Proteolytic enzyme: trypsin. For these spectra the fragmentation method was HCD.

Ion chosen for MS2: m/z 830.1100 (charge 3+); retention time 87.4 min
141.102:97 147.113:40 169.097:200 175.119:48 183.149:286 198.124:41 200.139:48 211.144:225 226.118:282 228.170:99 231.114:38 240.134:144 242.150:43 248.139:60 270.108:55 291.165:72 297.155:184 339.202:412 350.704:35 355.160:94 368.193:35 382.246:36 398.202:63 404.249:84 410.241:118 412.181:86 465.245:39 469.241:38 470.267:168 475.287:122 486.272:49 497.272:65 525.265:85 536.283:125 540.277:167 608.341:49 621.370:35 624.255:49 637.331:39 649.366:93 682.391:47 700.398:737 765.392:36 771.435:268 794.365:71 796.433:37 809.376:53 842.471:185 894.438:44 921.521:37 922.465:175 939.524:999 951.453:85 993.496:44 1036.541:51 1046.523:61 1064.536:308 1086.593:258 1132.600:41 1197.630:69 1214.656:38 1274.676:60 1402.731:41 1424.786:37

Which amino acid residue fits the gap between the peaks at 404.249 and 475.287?
With a residue mass of 71.037, alanine (A) matches the gap of 71.038.

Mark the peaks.
147.113 [y1 +K], 291.165 [y3 +GS], 404.249 [y4 +L], 475.287 [y5 +A], 700.398 [y7 +PQ], 350.704 [y7(2+)], 771.435 [y8 +A], 842.471 [y9 +A], 939.524 [y10 +P], 470.267 [y10(2+)], 1086.593 [y11 +F], 1214.656 [y12 +Q], 1424.786 [y14 +PL], 540.277 [b6], 637.331 [b7 +P], 765.392 [b8 +Q], 894.438 [b9 +E], 951.453 [b10 +G], 1064.536 [b11 +L], 1274.676 [b13 +PL], 1402.731 [b14 +Q], 682.391 [y7-H2O], 921.521 [y10-H2O], 1197.630 [y12-NH3], 1046.523 [b11-H2O], 1036.541 [a11], 141.102 [internal PA-CO], 169.097 [internal PA], 183.149 [internal LP-CO], 198.124 [internal PQ-CO], 200.139 [internal AK], 211.144 [internal LP], 226.118 [internal PQ], 240.134 [internal PAA], 242.150 [internal LQ], 270.108 [internal GPD], 297.155 [internal APQ], 339.202 [internal PLQ], 355.160 [internal PQE], 368.193 [internal AAPQ], 398.202 [internal KGPD], 410.241 [internal PQAL], 412.181 [internal PQEG], 465.245 [internal PAAPQ], 486.272 [internal PLQF], 525.265 [internal PQEGL], 536.283 [internal PAAPQA]

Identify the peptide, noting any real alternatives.
AAKGPDPQEGLPLQFPAAPQALGSK
Chance of being right: 99%

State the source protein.
Major vault protein (MVP, F6Q698), residues 884 to 908.

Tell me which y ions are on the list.
y1, y3, y4, y5, y7, y8, y9, y10, y11, y12 and y14.

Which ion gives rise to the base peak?
The ion at m/z 939.524 is y10, corresponding to the last 10 residues (PAAPQALGSK), charge 1+.

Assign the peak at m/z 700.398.
The signal at m/z 700.398 corresponds to y7, namely the last 7 residues (PQALGSK), charge 1+.